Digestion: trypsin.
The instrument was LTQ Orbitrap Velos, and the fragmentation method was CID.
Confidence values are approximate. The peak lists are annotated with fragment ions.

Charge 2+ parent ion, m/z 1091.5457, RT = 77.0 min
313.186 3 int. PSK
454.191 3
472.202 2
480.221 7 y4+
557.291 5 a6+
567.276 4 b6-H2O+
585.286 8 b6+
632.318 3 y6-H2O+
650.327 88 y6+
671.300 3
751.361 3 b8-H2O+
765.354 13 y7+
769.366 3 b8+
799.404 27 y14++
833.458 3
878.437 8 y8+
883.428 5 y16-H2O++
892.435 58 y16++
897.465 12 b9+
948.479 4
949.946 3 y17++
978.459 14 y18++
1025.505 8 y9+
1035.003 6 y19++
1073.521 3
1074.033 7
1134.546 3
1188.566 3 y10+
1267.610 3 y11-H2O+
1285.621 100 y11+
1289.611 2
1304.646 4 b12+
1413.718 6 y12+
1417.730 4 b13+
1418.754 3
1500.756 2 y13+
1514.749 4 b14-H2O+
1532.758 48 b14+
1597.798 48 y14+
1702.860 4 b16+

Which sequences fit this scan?
ILGN(deam)GEPSKPYFIDGISMSR [very high, 99%]

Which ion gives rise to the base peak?
m/z 1285.621 is due to y11+, that is, the last 11 residues (PYFIDGISMSR), charge 1+.

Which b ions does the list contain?
b6, b8, b9, b12, b13, b14 and b16.

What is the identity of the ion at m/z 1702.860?
Identity of m/z 1702.860: b16+ - the first 16 residues (ILGNGEPSKPYFIDGI), charge 1+.